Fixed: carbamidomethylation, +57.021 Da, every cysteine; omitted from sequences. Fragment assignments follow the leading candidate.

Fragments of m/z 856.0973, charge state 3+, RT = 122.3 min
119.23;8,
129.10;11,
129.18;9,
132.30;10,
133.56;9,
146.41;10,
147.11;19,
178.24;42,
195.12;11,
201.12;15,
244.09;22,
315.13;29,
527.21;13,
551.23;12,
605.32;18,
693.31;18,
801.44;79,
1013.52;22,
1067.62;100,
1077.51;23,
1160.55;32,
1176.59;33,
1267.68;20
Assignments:
m/z 129.10: y1-H2O
m/z 147.11: y1
m/z 195.12: y3 2+
m/z 201.12: int(SL)
m/z 605.32: y5
m/z 693.31: b5
m/z 801.44: y7
m/z 1013.52: y9-CH4SO
m/z 1077.51: b9
m/z 1160.55: b10-H2O
m/z 1176.59: y10
Possible sequences:
- FKEQCPSLSTLVVM(+15.99)EPVTDELK - 0.90
Theoretical neutral mass: 2565.2706 Da | Matched intensity: 50% | From protein: Long-chain-fatty-acid--CoA ligase (acs-13, V6CLI5) | Location: 242-263 | Observed mass: 2565.270 Da

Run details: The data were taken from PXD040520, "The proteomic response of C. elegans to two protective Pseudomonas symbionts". The sample was obtained from Caenorhabditis elegans. Conditions of this sample: material: whole body; genotype: wild type; treatment: Pseudomonas lurida MYb11; time: 12 h post L4 (young adult); medium: peptone-free medium plates. Digestion was done with trypsin. Spectra were recorded on Orbitrap Fusion Lumos using HCD fragmentation.